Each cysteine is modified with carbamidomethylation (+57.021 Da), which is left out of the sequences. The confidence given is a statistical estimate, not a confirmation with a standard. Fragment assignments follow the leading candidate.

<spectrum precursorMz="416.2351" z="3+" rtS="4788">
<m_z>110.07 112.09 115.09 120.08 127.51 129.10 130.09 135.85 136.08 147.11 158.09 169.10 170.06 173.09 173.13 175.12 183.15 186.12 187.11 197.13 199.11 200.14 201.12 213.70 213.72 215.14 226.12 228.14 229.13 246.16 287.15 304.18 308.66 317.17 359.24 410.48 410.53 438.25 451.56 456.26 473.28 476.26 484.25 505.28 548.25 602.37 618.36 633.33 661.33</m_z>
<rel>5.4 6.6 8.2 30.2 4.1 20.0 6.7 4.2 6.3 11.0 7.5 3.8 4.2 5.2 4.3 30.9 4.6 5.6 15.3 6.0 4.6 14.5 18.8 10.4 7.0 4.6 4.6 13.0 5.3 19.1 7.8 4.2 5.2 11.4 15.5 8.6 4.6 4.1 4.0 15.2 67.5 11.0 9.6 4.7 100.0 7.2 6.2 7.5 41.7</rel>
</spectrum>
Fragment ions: 175.12 y1, 246.16 y2, 359.24 y3, 473.28 y4, 304.18 b2, 548.25 b4, 661.33 b5, 158.09 y1-17, 456.26 y4-17, 287.15 b2-17, 633.33 a5, 200.14 internal IN-28, 228.14 internal IN, 112.09 R-17 immonium, 120.08 F immonium
Proposed peptide: FREDLINIAR [high, 99%]
Modifications: none; Elemental formula: C55H91N17O16; Monoisotopic mass: 1245.6830 Da; Error: +0.4 ppm; Matched intensity: 61%; Bond coverage: 7 of 9; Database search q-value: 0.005; Protein: CCT-beta (DPMN_052626, A0A9D4CLM0); Position in protein: 153-162; Observed mass: 1245.683 Da

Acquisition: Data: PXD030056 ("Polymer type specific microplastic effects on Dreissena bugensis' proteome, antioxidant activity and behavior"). The sample is from Dreissena rostriformis bugensis. Recorded for this sample: material: digestive gland. Digestion was done with trypsin. Instrument used: Q Exactive HF-X.